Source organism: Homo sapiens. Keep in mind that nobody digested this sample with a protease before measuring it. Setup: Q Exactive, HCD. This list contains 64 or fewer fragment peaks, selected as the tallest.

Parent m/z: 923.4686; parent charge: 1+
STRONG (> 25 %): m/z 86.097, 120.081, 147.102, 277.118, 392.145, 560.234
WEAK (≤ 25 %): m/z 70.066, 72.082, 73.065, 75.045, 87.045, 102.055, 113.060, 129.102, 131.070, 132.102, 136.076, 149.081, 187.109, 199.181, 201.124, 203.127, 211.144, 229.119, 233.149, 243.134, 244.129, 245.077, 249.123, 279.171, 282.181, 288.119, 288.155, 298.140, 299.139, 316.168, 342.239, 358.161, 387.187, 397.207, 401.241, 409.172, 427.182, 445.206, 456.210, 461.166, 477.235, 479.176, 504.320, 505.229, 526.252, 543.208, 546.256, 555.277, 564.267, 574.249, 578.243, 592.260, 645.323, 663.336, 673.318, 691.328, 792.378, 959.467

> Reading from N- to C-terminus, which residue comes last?
Leucine or isoleucine [L/I].

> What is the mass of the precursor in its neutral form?
With 1.00728 as the proton mass, (m/z − 1.00728) × 1 = 922.461 Da.

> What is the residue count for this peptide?
8 residues in total.

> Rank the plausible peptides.
FEDLSVTL (confidence 99%)

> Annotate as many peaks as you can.
132.10 = y1 +L | 233.15 = y2 +T | 277.12 = b2 +FE | 392.15 = b3 +D | 505.23 = b4 +L | 592.26 = b5 +S | 691.33 = b6 +V | 792.38 = b7 +T | 401.24 = y4-H2O | 574.25 = b5-H2O | 673.32 = b6-H2O | 249.12 = a2 | 477.24 = a4 | 564.27 = a5 | 663.34 = a6 | 288.16 = int SVT | 358.16 = int EDL | 72.08 = imm(V) | 86.10 = imm(L/I) | 102.06 = imm(E) | 120.08 = imm(F)